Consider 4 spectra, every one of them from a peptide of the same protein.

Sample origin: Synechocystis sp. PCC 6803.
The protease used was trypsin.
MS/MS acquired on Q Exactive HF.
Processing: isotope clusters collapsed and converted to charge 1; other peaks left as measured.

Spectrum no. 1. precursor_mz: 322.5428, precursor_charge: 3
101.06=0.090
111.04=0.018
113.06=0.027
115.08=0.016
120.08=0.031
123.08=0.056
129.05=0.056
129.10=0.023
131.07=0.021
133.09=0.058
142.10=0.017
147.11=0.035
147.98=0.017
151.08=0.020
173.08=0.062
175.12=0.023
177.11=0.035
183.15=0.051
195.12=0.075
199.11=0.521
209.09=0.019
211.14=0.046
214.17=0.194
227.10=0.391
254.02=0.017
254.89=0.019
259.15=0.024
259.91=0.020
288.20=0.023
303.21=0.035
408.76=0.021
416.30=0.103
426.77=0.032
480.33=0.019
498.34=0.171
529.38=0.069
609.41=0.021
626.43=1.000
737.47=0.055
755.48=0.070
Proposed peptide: LPEPLIRK, 99%
Peak assignments: y1-H2O at 129.10, y1 at 147.11, a2 at 183.15, internal PE-CO at 199.11, internal PE-H2O at 209.09, b2 at 211.14, internal PE at 227.10, y2 at 303.21, y3 at 416.30, y7 2+ at 426.77, internal PLIR at 480.33, y4 at 529.38, y5-NH3 at 609.41, y5 at 626.43, y6-H2O at 737.47, y6 at 755.48

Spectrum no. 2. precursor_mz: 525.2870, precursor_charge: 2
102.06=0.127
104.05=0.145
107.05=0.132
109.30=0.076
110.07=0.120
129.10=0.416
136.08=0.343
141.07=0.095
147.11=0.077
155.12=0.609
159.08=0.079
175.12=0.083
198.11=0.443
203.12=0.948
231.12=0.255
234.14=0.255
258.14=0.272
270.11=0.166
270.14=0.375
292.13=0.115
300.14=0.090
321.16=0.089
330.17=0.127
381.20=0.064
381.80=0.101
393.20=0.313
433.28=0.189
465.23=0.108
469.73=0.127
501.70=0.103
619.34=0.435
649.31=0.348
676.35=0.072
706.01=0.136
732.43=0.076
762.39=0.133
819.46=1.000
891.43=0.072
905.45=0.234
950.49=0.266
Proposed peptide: VMSLADGTKK, 99%
Peak assignments: Imm-M at 104.05, y1-H2O at 129.10, y1 at 147.11, a2 at 203.12, b2 at 231.12, b3-H2O at 300.14, y4 at 433.28, y6 at 619.34, y7 at 732.43, y8 at 819.46, y9 at 950.49

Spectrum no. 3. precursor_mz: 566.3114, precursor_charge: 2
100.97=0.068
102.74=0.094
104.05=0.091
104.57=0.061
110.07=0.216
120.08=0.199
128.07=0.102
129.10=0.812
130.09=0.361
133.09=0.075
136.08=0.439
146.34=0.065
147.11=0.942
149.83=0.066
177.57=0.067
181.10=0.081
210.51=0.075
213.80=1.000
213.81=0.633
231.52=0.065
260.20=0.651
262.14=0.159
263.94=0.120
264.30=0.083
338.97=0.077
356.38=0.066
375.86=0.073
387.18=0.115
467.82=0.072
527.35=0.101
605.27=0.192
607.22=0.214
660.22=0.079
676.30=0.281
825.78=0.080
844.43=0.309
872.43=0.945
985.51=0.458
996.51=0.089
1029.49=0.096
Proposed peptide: FGREDAPVLK, 99%
Peak assignments: Imm-F at 120.08, y1-H2O at 129.10, y1-NH3 at 130.09, y1 at 147.11, y2 at 260.20, b7 2+ at 387.18, y5 at 527.35, b5 at 605.27, b6 at 676.30, a8 at 844.43, b8 at 872.43, b9 at 985.51

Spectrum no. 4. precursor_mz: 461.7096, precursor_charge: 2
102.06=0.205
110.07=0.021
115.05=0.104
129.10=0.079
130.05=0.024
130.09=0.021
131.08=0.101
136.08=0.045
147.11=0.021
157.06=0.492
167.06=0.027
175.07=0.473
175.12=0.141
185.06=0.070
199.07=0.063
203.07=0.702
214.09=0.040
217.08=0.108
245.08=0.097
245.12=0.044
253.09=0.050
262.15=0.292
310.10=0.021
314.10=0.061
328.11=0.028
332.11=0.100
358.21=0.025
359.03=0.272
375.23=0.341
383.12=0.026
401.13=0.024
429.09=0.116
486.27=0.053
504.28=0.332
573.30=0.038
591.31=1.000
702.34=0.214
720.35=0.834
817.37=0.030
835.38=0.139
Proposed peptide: SDESELSR, 99%
Peak assignments: Imm-E at 102.06, a2 at 175.07, y1 at 175.12, b2-H2O at 185.06, internal ES-H2O at 199.07, b2 at 203.07, internal ES at 217.08, internal DE at 245.08, y2-NH3 at 245.12, y2 at 262.15, b3-H2O at 314.10, b3 at 332.11, y3-NH3 at 358.21, y3 at 375.23, b4-H2O at 401.13, y4-H2O at 486.27, y4 at 504.28, y5-H2O at 573.30, y5 at 591.31, y6-H2O at 702.34, y6 at 720.35, y7-H2O at 817.37, y7 at 835.38

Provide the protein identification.
Tryptophan--tRNA ligase (trpS, P73655).

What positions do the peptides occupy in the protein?
FGREDAPVLK (168-177), LPEPLIRK (178-185), VMSLADGTKK (190-199), SDESELSR (203-210).

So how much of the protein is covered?
Covered: 36 of 337 residues = 11%.